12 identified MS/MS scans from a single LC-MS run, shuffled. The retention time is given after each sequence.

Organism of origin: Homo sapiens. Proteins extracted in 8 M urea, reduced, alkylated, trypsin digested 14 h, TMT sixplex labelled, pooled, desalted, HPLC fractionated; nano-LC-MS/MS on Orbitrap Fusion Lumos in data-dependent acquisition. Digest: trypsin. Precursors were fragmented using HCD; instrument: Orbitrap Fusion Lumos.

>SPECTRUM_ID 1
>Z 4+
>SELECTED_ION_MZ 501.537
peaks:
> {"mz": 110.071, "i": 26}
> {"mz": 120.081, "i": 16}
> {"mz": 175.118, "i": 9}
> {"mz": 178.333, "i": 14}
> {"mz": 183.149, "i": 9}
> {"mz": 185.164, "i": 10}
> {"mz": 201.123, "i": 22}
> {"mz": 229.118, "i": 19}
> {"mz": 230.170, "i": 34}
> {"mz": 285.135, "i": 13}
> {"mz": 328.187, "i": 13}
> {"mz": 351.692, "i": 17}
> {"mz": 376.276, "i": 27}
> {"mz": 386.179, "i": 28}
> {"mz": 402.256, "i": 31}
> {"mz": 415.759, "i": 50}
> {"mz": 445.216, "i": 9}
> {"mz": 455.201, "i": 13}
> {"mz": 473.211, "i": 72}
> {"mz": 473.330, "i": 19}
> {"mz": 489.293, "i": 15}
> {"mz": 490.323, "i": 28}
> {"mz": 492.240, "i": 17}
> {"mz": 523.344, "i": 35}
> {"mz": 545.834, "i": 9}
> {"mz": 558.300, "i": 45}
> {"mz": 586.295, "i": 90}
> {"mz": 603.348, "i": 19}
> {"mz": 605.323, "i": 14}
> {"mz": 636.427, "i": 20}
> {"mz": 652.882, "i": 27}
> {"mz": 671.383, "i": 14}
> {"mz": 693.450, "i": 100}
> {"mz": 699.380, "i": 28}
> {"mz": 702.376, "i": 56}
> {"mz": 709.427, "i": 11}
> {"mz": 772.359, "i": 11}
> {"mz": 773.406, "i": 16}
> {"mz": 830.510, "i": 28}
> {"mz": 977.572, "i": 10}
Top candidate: RNDSIIVDIFHGLFK(+229.16)
Conf.: 0.99
Next best: none in contention
Fragment matches:
- 693.45: y4
- 586.30: b5
- 473.21: b4
- 415.76: y5(2+)
- 558.30: a5
- 523.34: y2
- 230.17: intact tag
- 830.51: y5
- 699.38: b6
- 386.18: b3
- 376.28: y1
- 652.88: y9(2+)
- 110.07: H immonium
- 201.12: SI internal
- 636.43: y3
- 229.12: DI internal
- 603.35: y8(2+)
- 120.08: F immonium
- 489.29: y6(2+)
- 671.38: a6
- 328.19: IVD internal
- 285.14: b5-17(2+)
- 455.20: b4-18
- 709.43: y10(2+)
- 977.57: y6
- 445.22: a4
- 545.83: y7(2+)
Recorded at 90.1 min

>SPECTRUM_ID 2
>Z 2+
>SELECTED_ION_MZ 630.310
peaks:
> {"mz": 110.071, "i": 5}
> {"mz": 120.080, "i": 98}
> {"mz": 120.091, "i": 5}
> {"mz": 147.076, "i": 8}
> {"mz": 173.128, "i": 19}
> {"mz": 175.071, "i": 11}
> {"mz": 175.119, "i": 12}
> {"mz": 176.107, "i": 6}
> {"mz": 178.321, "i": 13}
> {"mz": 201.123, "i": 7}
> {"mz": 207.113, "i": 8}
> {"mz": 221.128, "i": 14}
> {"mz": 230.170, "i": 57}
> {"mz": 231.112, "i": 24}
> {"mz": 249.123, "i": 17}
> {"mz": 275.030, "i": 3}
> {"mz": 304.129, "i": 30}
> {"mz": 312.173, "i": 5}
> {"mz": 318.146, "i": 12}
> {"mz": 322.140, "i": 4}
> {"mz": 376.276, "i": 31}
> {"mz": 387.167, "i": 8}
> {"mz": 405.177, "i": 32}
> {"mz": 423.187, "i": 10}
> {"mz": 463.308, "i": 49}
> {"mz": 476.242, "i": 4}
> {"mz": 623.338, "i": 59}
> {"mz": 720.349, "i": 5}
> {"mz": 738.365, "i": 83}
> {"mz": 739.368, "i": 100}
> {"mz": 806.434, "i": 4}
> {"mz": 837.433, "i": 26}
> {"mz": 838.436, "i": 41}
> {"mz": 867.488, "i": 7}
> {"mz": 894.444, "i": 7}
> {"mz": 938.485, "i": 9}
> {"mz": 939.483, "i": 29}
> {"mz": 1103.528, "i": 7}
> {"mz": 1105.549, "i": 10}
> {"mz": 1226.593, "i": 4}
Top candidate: SSFTVDC(+57.02)SK(+229.16)
Conf.: 0.99
Next best: none in contention
Fragment matches:
- 120.08: F immonium
- 738.37: y4
- 623.34: y3
- 230.17: intact tag
- 463.31: y2
- 405.18: b4-18
- 376.28: y1
- 304.13: b3-18
- 837.43: y5
- 231.11: FT-18 internal
- 173.13: TV-28 internal
- 249.12: FT internal
- 221.13: FT-28 internal
- 175.07: b2
- 423.19: b4
- 938.49: y6
- 147.08: a2
- 201.12: TV internal
- 720.35: y4-18
- 322.14: b3
Recorded at 30.9 min

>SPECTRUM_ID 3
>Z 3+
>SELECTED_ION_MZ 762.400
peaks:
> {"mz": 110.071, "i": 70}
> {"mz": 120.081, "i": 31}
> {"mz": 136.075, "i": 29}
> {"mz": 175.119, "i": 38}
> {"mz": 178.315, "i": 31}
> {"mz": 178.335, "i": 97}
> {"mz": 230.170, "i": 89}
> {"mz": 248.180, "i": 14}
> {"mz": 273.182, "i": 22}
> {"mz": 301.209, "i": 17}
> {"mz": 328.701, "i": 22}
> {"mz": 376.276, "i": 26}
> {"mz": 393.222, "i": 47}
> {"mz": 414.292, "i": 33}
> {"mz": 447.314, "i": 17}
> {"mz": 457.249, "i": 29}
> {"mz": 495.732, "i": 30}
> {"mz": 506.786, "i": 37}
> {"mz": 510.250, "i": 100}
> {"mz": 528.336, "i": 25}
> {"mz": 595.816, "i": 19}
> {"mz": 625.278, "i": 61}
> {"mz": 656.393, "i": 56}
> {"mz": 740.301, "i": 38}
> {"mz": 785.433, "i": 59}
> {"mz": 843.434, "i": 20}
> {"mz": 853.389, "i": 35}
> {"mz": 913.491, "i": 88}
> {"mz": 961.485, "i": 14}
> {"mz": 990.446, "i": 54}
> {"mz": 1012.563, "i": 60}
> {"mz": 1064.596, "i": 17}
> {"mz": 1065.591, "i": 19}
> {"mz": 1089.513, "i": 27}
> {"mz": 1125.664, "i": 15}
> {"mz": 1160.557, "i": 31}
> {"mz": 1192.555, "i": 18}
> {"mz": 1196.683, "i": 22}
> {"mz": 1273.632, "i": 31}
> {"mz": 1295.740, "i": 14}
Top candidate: (+229.16)-ALNQEQVIAVHIDN(+0.98)GFMR
Conf.: 0.99
Next best: none in contention
Fragment matches:
- 510.25: y4
- 230.17: intact tag
- 913.49: b6
- 110.07: H immonium
- 625.28: y5
- 1012.56: b7
- 785.43: b5
- 656.39: b4
- 990.45: y8
- 740.30: y6
- 175.12: y1
- 853.39: y7
- 414.29: b2
- 1273.63: y11
- 1160.56: y10
- 120.08: F immonium
- 495.73: y8(2+)
- 1089.51: y9
- 528.34: b3
- 1196.68: b9
- 301.21: b1
- 1125.66: b8
- 1295.74: b10
Recorded at 70.2 min

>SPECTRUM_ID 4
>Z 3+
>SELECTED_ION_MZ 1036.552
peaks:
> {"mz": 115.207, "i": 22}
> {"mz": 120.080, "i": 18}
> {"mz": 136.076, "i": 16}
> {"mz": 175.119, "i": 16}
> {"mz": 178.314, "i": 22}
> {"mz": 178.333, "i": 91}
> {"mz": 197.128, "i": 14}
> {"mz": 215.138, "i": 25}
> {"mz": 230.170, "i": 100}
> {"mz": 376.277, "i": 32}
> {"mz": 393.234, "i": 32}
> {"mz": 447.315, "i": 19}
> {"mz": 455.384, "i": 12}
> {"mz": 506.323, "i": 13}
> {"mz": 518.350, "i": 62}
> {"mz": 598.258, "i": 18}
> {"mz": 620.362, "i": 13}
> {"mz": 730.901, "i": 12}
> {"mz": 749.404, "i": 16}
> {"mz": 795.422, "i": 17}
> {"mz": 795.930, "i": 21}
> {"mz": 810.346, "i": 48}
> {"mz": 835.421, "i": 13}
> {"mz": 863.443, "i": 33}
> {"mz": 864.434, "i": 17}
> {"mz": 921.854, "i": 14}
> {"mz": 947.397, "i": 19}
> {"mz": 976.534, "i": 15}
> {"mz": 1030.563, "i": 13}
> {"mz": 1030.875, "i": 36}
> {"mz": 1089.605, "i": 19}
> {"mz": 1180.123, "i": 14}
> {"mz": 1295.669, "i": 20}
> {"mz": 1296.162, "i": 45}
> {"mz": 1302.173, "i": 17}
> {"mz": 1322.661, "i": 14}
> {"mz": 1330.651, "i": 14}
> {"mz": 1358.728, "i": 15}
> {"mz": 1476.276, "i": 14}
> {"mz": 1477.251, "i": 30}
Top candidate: (+229.16)-YINENLIVNTDELGRDC(+57.02)LIN(+0.98)AAK(+229.16)
Conf.: 0.90
Next best: none in contention
Fragment matches:
- 230.17: intact tag
- 518.35: y3
- 1296.16: b20(2+) iso1
- 1030.88: prec-17(3+)
- 863.44: b5
- 393.23: b1
- 376.28: y1
- 795.93: y12(2+) iso1
- 1295.67: b20(2+)
- 1089.61: b7
- 447.32: y2
- 795.42: y12(2+)
- 136.08: Y immonium
- 749.40: b4
- 976.53: b6
- 1180.12: y19(2+)
- 1322.66: b21-17(2+)
- 1030.56: prec-18(3+)
- 506.32: b2
- 620.36: b3
- 730.90: y11(2+)
Recorded at 83.2 min

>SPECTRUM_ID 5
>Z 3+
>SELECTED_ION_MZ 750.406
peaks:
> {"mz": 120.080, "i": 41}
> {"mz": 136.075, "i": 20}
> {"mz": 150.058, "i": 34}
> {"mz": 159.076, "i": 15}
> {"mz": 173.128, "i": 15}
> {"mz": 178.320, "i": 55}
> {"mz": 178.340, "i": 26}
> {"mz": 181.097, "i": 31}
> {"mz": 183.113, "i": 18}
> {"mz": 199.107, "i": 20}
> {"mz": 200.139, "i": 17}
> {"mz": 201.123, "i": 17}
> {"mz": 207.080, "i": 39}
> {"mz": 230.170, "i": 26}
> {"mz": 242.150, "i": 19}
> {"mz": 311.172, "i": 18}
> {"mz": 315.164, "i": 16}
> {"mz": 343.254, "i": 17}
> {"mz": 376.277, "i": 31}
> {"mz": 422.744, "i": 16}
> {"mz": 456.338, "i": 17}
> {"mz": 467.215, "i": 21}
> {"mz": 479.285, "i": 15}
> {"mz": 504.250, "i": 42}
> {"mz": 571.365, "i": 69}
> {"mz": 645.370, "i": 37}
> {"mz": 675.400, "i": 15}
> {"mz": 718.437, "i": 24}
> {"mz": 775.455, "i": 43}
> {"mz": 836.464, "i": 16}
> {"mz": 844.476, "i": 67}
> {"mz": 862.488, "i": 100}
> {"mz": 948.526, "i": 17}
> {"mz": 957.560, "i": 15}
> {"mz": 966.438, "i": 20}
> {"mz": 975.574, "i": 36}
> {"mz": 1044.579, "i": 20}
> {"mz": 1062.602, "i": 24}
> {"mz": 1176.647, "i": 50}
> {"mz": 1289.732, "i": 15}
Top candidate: (+229.16)-LLDFGSLSNLQVTQPTVGM
Conf.: 0.99
Next best: none in contention
Fragment matches:
- 862.49: b6
- 571.37: b3
- 844.48: b6-18
- 1176.65: b9
- 775.46: b5
- 504.25: y5
- 120.08: F immonium
- 207.08: y2
- 975.57: b7
- 150.06: y1
- 181.10: PT-18 internal
- 230.17: intact tag
- 718.44: b4
- 1062.60: b8
- 199.11: PT internal
- 242.15: LQ internal
- 183.11: SL-18 internal
- 456.34: b2
- 201.12: SL internal
- 343.25: b1
- 315.16: LSN internal
- 1289.73: b10
- 173.13: SL-28 internal
- 957.56: b7-18
Recorded at 107.3 min

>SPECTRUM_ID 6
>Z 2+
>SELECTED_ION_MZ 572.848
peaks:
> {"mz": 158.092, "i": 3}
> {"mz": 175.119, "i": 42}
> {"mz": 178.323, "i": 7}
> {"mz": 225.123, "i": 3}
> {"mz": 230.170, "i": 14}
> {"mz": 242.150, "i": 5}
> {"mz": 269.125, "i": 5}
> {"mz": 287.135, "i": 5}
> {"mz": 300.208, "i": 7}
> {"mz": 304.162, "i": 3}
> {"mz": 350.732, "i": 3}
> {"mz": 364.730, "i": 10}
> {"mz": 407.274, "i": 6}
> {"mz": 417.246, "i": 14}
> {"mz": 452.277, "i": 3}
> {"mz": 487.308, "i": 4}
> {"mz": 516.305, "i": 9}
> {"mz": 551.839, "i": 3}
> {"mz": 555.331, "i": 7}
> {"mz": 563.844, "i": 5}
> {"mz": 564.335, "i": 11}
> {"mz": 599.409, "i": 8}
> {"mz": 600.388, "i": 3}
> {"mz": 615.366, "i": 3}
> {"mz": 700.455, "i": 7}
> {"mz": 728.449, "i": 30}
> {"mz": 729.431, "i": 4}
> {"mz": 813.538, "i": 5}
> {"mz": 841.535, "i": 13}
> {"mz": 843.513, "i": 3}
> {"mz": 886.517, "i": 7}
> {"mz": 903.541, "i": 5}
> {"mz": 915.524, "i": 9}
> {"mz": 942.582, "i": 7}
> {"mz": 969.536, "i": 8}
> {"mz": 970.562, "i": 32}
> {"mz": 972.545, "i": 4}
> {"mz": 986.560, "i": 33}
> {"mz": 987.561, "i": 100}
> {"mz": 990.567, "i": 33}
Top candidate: LQK(+229.16)EIER
Conf.: 0.95
Next best: none in contention
Fragment matches:
- 175.12: y1
- 728.45: b4
- 417.25: y3
- 230.17: intact tag
- 841.54: b5
- 564.34: prec-17(2+)
- 364.73: b4(2+)
- 516.31: y6(2+)
- 599.41: b3
- 700.46: a4
- 886.52: y5-17
- 563.84: prec-18(2+)
- 813.54: a5
- 287.14: y2-17
- 242.15: b2
- 903.54: y5
- 487.31: K(+229.16)E internal
- 729.43: K(+229.16)EIE internal
- 304.16: y2
- 158.09: y1-17
- 452.28: y5(2+)
- 225.12: b2-17
- 615.37: QK(+229.16)E internal
- 600.39: K(+229.16)EI internal
Recorded at 20.8 min

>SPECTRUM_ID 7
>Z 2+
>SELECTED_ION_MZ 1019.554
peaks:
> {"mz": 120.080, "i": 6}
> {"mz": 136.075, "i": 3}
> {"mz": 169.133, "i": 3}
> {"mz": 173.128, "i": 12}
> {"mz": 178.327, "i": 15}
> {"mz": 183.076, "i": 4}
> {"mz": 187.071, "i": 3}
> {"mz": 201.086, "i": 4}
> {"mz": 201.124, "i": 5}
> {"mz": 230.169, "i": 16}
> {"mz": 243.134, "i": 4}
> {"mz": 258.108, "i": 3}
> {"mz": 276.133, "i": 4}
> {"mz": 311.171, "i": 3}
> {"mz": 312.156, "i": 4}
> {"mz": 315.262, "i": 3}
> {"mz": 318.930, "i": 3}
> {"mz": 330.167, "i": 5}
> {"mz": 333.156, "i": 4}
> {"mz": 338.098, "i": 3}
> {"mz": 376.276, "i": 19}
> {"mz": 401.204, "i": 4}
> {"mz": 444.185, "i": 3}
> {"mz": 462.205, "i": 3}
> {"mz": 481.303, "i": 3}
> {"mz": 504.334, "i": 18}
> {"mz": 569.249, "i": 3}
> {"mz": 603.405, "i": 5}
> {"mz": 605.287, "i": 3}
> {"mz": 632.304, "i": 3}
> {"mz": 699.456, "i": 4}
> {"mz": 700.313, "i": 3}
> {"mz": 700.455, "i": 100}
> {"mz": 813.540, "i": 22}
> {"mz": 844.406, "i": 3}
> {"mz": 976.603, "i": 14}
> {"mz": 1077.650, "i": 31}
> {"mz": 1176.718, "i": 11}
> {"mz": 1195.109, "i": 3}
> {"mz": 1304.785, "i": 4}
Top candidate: SLEAEGFQVTYLPVQK(+229.16)
Conf.: 0.99
Next best: none in contention
Fragment matches:
- 700.46: y4
- 1077.65: y7
- 813.54: y5
- 376.28: y1
- 504.33: y2
- 230.17: intact tag
- 976.60: y6
- 173.13: a2
- 1176.72: y8
- 120.08: F immonium
- 603.41: y3
- 330.17: b3
- 201.12: b2
- 401.20: b4
- 312.16: b3-18
- 243.13: LE internal
- 333.16: GFQ internal
- 201.09: EA internal
- 183.08: EA-18 internal
- 1304.79: y9
- 276.13: FQ internal
- 136.08: Y immonium
- 258.11: AEG internal
- 187.07: EG internal
Recorded at 74.5 min

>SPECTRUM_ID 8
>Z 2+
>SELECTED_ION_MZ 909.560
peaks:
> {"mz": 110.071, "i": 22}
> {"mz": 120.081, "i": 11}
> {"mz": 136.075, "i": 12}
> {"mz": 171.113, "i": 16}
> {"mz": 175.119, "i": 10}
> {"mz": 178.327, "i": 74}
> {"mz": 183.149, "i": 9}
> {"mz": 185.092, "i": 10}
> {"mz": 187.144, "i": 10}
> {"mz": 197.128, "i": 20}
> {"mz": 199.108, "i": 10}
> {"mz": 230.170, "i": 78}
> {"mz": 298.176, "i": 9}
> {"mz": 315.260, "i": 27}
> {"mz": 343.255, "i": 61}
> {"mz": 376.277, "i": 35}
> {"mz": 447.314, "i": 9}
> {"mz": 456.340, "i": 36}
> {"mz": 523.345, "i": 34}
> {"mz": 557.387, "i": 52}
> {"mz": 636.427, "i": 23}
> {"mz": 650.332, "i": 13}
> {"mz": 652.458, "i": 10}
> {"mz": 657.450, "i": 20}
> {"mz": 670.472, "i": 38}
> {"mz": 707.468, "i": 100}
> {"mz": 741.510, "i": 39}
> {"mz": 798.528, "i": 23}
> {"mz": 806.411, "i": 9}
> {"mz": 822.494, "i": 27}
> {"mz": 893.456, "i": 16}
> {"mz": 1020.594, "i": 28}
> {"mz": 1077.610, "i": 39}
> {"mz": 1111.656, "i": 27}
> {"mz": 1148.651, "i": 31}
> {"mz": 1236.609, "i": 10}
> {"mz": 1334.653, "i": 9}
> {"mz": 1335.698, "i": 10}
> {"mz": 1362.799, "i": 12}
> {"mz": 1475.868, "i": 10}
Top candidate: (+229.16)-IITLAGPTN(+0.98)AIFK(+229.16)
Conf.: 0.99
Next best: none in contention
Fragment matches:
- 707.47: y4
- 230.17: intact tag
- 343.26: b1
- 557.39: b3
- 741.51: b5
- 1077.61: y8
- 670.47: b4
- 456.34: b2
- 376.28: y1
- 523.35: y2
- 1148.65: y9
- 1020.59: y7
- 1111.66: b9
- 822.49: y5
- 315.26: a1
- 798.53: b6
- 636.43: y3
- 171.11: PT-28 internal
- 1362.80: y11
- 120.08: F immonium
- 199.11: PT internal
- 1475.87: y12
- 652.46: b4-18
Recorded at 88.6 min

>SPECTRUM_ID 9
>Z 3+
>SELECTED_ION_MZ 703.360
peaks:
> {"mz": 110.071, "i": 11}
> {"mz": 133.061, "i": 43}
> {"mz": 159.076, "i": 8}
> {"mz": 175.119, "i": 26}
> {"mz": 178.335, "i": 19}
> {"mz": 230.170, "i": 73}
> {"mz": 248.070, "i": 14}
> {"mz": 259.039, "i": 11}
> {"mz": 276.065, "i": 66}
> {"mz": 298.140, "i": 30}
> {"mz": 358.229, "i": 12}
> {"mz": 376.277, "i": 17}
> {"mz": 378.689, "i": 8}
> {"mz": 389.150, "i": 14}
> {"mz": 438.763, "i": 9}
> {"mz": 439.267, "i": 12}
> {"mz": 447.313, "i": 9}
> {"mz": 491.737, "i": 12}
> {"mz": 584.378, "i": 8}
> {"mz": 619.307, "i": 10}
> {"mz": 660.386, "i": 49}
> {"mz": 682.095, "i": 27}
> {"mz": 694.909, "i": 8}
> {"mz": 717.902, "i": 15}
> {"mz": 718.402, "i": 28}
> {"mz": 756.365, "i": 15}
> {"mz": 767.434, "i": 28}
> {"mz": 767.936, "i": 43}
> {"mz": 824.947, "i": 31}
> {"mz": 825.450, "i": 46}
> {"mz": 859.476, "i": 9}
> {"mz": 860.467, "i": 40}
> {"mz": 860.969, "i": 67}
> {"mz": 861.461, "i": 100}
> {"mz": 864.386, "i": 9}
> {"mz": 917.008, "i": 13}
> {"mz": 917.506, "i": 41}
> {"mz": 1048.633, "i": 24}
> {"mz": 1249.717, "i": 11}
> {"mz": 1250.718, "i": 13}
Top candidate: DC(+57.02)LADVDTK(+229.16)PAYQNLR
Conf.: 0.99
Next best: none in contention
Fragment matches:
- 861.46: y7
- 230.17: intact tag
- 860.97: y13(2+) iso1
- 276.07: b2
- 660.39: y9(2+)
- 825.45: y12(2+) iso1
- 767.94: y11(2+) iso1
- 860.47: y13(2+)
- 824.95: y12(2+)
- 767.43: y11(2+)
- 175.12: y1
- 717.90: y10(2+)
- 248.07: a2
- 389.15: b3
- 917.01: y14(2+)
Recorded at 49.0 min

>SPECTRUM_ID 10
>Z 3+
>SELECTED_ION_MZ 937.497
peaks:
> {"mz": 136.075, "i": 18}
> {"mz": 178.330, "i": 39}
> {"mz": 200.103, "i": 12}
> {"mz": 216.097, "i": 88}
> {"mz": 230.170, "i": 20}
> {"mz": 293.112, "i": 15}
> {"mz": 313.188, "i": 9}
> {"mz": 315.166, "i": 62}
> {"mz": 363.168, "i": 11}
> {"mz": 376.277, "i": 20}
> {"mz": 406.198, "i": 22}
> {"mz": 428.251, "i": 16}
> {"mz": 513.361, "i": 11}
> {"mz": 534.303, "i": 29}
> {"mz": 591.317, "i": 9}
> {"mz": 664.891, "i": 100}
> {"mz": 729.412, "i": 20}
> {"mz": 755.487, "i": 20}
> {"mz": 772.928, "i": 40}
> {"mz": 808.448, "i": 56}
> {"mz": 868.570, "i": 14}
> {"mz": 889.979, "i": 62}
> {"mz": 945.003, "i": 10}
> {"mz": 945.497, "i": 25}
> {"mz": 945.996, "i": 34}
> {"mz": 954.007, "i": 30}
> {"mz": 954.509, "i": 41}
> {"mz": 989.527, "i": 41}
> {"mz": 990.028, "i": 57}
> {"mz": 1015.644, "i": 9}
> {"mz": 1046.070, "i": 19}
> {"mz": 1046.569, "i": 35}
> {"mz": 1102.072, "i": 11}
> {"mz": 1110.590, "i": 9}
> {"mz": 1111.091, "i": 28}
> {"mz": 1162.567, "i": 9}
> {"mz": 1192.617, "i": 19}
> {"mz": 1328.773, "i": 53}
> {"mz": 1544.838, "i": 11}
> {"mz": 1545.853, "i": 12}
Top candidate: TNVLYELAQYASEPSEQELLRK(+229.16)
Conf.: 0.99
Next best: none in contention
Fragment matches:
- 664.89: y9(2+)
- 216.10: b2
- 315.17: b3
- 889.98: y13(2+)
- 990.03: y15(2+) iso1
- 808.45: y12(2+)
- 1328.77: y9
- 954.51: y14(2+) iso1
- 989.53: y15(2+)
- 772.93: y11(2+)
- 1046.57: y16(2+) iso1
- 946.00: y14-17(2+) iso1
- 954.01: y14(2+)
- 945.50: y14-17(2+)
- 406.20: LYE internal
- 230.17: intact tag
- 376.28: y1
- 729.41: y10(2+)
- 1046.07: y16(2+)
- 136.08: Y immonium
- 428.25: b4
- 293.11: YE internal
- 1545.85: y11 iso1
- 200.10: AQ internal
- 1544.84: y11
- 363.17: AQY internal
- 1102.07: y17-17(2+)
- 945.00: y14-18(2+)
- 1015.64: y6
- 1110.59: y17(2+)
- 313.19: LAQ internal
- 591.32: b5
Recorded at 88.2 min

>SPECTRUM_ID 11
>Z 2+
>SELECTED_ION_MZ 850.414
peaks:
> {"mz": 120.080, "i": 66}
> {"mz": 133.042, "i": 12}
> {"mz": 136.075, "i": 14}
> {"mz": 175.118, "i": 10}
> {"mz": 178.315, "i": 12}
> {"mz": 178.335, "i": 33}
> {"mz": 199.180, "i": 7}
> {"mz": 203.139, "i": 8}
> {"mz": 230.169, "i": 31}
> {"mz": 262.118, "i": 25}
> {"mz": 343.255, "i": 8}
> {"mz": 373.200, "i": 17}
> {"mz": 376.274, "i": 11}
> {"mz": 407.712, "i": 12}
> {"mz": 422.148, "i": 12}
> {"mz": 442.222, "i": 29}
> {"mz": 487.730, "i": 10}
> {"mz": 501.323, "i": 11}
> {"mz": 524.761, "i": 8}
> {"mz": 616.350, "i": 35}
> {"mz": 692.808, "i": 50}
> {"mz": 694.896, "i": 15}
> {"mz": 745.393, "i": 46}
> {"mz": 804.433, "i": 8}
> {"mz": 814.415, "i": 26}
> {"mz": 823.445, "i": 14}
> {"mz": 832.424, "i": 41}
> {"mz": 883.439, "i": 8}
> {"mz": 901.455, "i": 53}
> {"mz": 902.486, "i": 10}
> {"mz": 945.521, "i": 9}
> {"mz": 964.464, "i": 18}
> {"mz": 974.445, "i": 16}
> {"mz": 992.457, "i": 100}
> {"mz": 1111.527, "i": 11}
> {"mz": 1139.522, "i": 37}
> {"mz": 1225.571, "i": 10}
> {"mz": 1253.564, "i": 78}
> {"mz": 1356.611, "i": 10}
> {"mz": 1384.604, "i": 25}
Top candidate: (+229.16)-LGTDESC(+57.02)FNMILA
Conf.: 0.99
Next best: none in contention
Fragment matches:
- 992.46: b7
- 1253.56: b9
- 120.08: F immonium
- 745.39: b5
- 832.42: b6
- 1139.52: b8
- 616.35: b4
- 230.17: intact tag
- 814.42: b6-18
- 1384.60: b10
- 262.12: FN internal
- 964.46: a7
- 974.45: b7-18
- 422.15: C(+57.02)FN internal
- 133.04: C(cam) immonium
- 1111.53: a8
- 501.32: b3
- 1225.57: a9
- 1356.61: a10
- 203.14: y2
- 804.43: a6
- 343.26: b1
Recorded at 97.0 min

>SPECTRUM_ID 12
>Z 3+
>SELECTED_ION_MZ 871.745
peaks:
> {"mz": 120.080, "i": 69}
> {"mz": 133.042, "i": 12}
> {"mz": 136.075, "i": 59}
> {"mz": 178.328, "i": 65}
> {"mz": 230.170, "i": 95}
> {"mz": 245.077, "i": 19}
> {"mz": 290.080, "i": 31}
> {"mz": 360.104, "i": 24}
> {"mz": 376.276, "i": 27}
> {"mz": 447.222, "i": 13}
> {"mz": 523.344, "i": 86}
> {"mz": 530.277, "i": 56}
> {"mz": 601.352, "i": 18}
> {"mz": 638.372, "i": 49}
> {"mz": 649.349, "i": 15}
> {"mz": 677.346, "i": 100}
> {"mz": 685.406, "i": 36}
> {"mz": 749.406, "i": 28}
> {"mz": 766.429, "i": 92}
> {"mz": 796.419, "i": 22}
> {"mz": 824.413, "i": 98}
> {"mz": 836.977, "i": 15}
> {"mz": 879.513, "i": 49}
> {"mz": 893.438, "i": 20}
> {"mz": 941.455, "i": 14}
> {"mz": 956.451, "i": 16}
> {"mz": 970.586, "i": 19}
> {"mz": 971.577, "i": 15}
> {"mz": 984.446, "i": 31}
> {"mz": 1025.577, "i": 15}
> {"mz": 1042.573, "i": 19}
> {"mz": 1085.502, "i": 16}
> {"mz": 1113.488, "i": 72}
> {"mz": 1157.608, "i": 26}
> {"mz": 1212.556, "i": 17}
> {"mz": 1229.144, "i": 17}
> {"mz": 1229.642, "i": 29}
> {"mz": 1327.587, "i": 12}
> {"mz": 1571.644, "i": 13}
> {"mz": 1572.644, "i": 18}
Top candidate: (+229.16)-GNEFFC(+57.02)EVDEDYIQDK(+229.16)F
Conf.: 0.99
Next best: none in contention
Fragment matches:
- 677.35: b4
- 824.41: b5
- 230.17: intact tag
- 766.43: y4
- 523.34: y2
- 1113.49: b7
- 120.08: F immonium
- 136.08: Y immonium
- 530.28: b3
- 638.37: y3
- 879.51: y5
- 290.08: C(+57.02)E internal
- 984.45: b6
- 749.41: y4-17
- 1157.61: y7
- 360.10: DED internal
- 796.42: a5
- 245.08: DE internal
- 1042.57: y6
- 601.35: QDK(+229.16) internal
- 1572.64: b11 iso1
- 1212.56: b8
- 956.45: a6
- 649.35: a4
- 1571.64: b11
- 133.04: C(cam) immonium
- 1327.59: b9
Recorded at 92.8 min